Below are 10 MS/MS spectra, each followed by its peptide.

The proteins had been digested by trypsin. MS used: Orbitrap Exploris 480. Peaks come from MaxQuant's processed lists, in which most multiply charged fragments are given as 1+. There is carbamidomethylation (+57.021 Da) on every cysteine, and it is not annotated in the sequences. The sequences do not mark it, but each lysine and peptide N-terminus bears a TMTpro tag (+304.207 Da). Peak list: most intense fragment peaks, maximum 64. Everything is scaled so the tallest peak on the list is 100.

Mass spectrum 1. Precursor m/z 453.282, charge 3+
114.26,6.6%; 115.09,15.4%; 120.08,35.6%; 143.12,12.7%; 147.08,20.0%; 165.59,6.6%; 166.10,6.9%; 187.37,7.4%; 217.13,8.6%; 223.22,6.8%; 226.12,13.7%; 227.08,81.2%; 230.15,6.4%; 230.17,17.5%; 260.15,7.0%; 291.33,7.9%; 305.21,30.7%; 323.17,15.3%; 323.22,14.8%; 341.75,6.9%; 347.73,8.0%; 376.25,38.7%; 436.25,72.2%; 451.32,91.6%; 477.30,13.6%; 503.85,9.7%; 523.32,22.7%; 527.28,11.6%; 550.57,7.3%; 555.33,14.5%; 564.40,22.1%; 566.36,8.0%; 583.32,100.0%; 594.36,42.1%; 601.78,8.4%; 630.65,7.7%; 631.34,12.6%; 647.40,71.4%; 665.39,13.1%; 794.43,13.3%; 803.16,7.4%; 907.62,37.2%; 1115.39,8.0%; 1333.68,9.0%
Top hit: AFAAELK, 0.99
Interpreted peaks:
y1 451.32
y2 564.40
b1 376.25
b2 523.32
b3 594.36
b4 665.39
b5 794.43
a3 566.36
Imm-F 120.08
cleaved tag 305.21

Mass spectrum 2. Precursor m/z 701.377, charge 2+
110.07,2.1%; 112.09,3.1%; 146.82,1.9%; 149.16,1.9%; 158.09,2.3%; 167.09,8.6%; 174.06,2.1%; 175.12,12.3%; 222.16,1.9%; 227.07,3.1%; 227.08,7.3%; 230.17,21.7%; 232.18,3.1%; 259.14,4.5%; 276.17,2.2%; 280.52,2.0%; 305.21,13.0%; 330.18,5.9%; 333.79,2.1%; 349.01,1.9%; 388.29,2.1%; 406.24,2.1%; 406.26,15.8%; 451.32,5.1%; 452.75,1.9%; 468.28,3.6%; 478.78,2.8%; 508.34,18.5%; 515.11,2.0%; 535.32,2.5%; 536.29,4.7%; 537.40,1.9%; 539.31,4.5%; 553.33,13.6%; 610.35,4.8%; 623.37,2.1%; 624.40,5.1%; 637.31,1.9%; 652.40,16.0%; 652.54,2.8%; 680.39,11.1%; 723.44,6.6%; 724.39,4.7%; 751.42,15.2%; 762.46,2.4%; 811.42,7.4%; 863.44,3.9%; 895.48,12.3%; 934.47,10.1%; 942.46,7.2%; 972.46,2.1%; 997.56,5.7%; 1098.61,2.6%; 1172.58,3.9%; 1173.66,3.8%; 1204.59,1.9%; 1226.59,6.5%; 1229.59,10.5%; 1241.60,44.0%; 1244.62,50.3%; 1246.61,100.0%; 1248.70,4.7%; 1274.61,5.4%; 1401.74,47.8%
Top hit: YAANSMLATR, 0.90
Interpreted peaks:
y1 175.12
y2 276.17
y8 863.44
y9 934.47
b1 468.28
b2 539.31
b3 610.35
b4 724.39
b5 811.42
b6 942.46
y1-NH3 158.09
y2-NH3 259.14
y3-NH3 330.18
precursor 1401.74
Imm-R-NH3 112.09
cleaved tag 305.21

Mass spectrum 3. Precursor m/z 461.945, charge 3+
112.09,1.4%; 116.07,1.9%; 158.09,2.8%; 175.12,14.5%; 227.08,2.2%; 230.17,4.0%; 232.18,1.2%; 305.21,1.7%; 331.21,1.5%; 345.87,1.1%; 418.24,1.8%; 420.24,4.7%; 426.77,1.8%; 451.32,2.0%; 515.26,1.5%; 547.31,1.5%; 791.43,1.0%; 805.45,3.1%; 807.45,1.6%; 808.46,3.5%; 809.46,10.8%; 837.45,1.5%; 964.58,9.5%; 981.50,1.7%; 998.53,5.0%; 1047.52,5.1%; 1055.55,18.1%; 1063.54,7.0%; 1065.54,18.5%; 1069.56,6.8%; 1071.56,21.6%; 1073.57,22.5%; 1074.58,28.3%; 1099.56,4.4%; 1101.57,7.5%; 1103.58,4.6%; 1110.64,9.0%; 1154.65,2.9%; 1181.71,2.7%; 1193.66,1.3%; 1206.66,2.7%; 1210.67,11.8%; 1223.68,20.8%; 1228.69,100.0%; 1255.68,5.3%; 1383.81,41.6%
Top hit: DKNSGVR, 0.90
Interpreted peaks:
y1 175.12
y3 331.21
y4 418.24
y6 964.58
b1 420.24
b2++ 426.77
b5 1110.64
y1-NH3 158.09
y5-NH3 515.26
b5-NH3++ 547.31
precursor 1383.81
Imm-R-NH3 112.09
cleaved tag 305.21

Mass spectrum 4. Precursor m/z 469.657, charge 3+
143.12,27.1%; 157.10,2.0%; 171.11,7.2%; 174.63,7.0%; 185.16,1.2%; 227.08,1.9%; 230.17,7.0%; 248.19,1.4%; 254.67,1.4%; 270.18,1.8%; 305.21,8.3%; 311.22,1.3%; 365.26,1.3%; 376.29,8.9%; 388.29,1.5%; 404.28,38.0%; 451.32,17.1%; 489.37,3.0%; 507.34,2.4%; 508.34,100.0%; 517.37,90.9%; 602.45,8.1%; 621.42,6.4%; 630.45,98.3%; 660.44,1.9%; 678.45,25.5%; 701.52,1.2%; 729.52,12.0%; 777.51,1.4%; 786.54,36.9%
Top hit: VLLVGLGK, 0.99
Interpreted peaks:
y1 451.32
y2 508.34
y2++ 254.67
y3 621.42
y3++ 311.22
y4 678.45
y5 777.51
b1 404.28
b2 517.37
b3 630.45
b4 729.52
b5 786.54
y4-H2O 660.44
a1 376.29
a2 489.37
a3 602.45
a4 701.52
int(GL-CO) 143.12
int(VG) 157.10
int(GL) 171.11
int(LVG) 270.18
cleaved tag 305.21

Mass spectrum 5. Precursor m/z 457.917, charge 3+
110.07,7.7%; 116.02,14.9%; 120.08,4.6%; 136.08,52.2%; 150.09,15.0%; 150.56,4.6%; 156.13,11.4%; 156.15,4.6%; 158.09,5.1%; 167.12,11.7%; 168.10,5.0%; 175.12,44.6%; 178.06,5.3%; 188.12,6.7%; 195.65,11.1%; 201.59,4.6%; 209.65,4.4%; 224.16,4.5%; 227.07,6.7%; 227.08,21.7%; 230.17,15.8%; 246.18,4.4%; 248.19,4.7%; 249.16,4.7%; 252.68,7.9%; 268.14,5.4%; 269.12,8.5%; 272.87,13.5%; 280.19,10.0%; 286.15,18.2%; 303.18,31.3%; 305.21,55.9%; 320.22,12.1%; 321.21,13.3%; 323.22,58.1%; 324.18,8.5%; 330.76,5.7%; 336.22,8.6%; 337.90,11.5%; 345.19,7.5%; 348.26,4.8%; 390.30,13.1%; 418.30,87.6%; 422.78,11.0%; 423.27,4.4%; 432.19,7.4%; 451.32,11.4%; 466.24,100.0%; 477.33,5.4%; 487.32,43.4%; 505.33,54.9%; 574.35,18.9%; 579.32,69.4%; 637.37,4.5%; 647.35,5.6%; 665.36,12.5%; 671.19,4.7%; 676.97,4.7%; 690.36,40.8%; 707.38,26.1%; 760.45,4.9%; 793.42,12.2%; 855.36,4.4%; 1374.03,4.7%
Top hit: LSCQLYQR, 0.99
Interpreted peaks:
y1 175.12
y2 303.18
y3 466.24
y4 579.32
y5 707.38
b1 418.30
b2 505.33
b3 665.36
b4 793.42
y1-NH3 158.09
y2-NH3 286.15
y5-NH3 690.36
b2-H2O 487.32
b3-H2O 647.35
a1 390.30
a2 477.33
a3 637.37
Imm-Y 136.08
cleaved tag 305.21

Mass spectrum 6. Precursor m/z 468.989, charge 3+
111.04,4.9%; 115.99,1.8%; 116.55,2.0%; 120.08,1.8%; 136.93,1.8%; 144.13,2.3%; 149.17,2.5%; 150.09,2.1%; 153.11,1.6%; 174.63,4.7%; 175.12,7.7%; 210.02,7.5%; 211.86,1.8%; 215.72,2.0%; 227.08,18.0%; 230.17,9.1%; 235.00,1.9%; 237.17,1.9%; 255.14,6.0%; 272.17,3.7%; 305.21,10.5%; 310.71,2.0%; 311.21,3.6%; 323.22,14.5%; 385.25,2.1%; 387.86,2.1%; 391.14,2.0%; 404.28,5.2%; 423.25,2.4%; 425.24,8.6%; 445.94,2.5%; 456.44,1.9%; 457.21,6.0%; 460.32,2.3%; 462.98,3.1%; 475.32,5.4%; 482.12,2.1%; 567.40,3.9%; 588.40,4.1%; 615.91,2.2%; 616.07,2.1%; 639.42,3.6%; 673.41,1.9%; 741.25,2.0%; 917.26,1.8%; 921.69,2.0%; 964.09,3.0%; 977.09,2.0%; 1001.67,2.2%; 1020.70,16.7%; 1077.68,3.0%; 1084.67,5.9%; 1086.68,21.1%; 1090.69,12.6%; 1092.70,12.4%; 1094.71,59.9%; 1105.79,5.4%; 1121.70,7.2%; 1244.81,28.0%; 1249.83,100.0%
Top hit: VALKLPR, 0.90
Interpreted peaks:
y1 175.12
y2 272.17
y3 385.25
y6 1001.67
b1 404.28
b2 475.32
b3 588.40
b4 1020.70
b5++ 567.40
y2-NH3 255.14
precursor-H2O+++ 462.98
cleaved tag 305.21

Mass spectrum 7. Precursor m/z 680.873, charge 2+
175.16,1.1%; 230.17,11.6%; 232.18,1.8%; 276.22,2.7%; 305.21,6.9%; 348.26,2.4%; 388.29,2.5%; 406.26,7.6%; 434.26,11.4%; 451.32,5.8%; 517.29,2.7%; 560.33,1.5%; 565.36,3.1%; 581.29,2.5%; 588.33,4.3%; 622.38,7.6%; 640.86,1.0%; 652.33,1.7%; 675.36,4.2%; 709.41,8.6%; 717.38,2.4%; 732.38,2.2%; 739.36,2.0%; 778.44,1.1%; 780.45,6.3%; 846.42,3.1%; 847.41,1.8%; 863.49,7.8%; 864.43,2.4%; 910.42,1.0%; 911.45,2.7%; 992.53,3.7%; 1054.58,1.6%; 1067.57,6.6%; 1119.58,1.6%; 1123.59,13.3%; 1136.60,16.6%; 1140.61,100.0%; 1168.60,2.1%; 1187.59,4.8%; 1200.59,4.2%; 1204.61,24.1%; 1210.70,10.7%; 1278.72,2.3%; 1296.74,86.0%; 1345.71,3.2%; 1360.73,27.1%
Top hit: EM[Oxidation]ASGNK, 0.90
Interpreted peaks:
y1 451.32
y2 565.36
y3 622.38
y4 709.41
y5 780.45
b1 434.26
b2 581.29
b3 652.33
b4 739.36
b6 910.42
y6-CH4SO 863.49
b2-CH4SO 517.29
b3-CH4SO 588.33
b4-CH4SO 675.36
b5-CH4SO 732.38
b6-CH4SO 846.42
a1 406.26
precursor 1360.73
cleaved tag 305.21

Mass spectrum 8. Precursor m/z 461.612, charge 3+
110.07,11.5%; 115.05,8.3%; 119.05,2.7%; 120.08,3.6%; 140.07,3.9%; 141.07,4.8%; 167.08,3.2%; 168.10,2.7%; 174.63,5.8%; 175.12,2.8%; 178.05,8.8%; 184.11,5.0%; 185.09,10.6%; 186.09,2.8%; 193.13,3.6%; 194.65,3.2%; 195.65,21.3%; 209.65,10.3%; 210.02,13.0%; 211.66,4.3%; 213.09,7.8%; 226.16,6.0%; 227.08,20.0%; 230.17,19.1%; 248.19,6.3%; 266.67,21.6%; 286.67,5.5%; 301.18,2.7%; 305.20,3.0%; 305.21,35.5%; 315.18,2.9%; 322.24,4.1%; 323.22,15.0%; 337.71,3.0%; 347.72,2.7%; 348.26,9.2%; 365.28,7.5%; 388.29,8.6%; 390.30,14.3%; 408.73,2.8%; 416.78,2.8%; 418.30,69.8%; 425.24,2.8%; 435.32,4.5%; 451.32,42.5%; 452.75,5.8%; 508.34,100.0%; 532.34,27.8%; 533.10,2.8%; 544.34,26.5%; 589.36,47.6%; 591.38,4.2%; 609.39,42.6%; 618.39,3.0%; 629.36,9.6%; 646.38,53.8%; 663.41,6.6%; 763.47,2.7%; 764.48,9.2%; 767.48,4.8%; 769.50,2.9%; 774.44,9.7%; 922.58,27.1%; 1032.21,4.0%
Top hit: INGGQTGK, 0.99
Interpreted peaks:
y1 451.32
y1++ 226.16
y2 508.34
y3 609.39
y3++ 305.20
b1 418.30
b2 532.34
b3 589.36
b4 646.38
b5 774.44
y3-H2O 591.38
b4-NH3 629.36
a1 390.30
a4 618.39
int(GG) 115.05
int(GQ) 186.09
cleaved tag 305.21

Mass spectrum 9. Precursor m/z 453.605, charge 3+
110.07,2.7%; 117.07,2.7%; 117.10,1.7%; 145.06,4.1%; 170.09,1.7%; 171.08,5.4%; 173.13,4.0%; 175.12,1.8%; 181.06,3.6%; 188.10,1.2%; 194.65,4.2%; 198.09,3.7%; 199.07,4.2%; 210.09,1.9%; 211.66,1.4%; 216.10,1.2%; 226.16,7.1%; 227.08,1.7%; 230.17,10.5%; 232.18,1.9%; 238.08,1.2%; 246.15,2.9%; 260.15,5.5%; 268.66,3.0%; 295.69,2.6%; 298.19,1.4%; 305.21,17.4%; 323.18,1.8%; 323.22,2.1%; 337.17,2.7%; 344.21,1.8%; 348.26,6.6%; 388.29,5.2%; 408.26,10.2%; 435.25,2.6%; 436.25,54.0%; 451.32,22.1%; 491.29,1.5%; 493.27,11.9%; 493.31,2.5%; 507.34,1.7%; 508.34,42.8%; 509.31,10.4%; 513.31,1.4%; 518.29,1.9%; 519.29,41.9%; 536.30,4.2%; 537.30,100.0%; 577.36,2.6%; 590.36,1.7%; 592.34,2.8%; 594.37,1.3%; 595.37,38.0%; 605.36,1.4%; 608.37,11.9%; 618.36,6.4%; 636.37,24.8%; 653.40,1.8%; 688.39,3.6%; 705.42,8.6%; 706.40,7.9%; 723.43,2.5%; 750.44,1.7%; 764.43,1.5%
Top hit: MTVQSGK, 0.99
Interpreted peaks:
y1 451.32
y1++ 226.16
y2 508.34
y3 595.37
y3++ 298.19
y4 723.43
b1 436.25
b2 537.30
b3 636.37
b4 764.43
y3-H2O 577.36
y4-H2O 705.42
y4-NH3 706.40
b2-H2O 519.29
b3-H2O 618.36
a1 408.26
a2 509.31
a3 608.37
int(SG-CO) 117.07
int(SG) 145.06
int(QS-CO) 188.10
int(QS-H2O) 198.09
int(QS) 216.10
cleaved tag 305.21

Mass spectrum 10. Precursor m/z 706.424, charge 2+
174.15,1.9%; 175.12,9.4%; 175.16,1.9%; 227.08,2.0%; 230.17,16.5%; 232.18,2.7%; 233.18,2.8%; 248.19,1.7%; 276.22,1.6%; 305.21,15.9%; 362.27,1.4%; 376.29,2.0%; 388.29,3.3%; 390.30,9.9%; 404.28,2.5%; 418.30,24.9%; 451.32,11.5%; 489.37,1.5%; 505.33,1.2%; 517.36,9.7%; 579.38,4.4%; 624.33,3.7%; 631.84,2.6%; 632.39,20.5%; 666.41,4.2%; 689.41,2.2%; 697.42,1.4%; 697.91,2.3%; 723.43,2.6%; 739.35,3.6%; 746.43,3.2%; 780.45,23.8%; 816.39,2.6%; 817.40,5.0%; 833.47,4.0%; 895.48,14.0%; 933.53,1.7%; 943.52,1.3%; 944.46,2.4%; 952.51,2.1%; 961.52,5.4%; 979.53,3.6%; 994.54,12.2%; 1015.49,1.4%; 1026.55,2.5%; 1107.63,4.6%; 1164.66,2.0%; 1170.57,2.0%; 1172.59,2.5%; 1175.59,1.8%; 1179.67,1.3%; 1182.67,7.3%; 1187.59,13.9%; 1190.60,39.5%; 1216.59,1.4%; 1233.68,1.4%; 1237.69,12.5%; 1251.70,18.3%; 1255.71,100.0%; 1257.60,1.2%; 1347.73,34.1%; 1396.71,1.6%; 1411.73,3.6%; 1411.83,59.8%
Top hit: LVDGGSQK, 0.99
Interpreted peaks:
y1 451.32
y2 579.38
y3 666.41
y4 723.43
y5 780.45
y6 895.48
y7 994.54
b1 418.30
b2 517.36
b3 632.39
b4 689.41
b5 746.43
b6 833.47
b7 961.52
b7-H2O 943.52
a1 390.30
a2 489.37
a7 933.53
precursor-H2O++ 697.42
precursor-NH3++ 697.91
precursor 1411.83
cleaved tag 305.21